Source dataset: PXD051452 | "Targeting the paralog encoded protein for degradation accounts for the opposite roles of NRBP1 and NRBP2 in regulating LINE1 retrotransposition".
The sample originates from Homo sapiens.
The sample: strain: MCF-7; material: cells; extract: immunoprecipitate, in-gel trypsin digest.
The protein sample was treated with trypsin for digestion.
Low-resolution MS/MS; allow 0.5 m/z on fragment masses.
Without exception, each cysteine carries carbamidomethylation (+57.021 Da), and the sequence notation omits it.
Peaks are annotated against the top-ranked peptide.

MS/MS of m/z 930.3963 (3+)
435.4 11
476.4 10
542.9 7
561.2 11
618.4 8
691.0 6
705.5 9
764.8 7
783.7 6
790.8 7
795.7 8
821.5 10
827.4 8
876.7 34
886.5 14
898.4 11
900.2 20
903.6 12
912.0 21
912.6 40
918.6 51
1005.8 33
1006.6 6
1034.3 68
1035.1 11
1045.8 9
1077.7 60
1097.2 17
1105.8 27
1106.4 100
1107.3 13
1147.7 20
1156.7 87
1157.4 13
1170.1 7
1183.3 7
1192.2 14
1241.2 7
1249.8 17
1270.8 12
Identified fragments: 435.4 (y8^2+) | 561.2 (b6-18) | 618.4 (b7-18) | 691.0 (y13^2+) | 705.5 (b14^2+) | 764.8 (y14^2+) | 1005.8 (y18^2+) | 1034.3 (y19^2+) | 1077.7 (y20^2+) | 1097.2 (y21-18^2+) | 1106.4 (y21^2+) | 1147.7 (y22-18^2+) | 1156.7 (y22^2+) | 1192.2 (y23^2+) | 1249.8 (y24^2+)
Call: GSFDATGSGFSM[+15.9949]TFSSSSYSSSGYGRR, probability 0.90
Modified residues: oxidation on M12
Elemental formula: C117H169N33O45S
Calculated monoisotopic mass: 2788.1671 Da
Error: -0.0 ppm
Intensity explained: 56%
Observed mass: 2788.167 Da
Residues whose order the peaks leave open: G1-F3, F10-T13, S15-Y19, S20-R27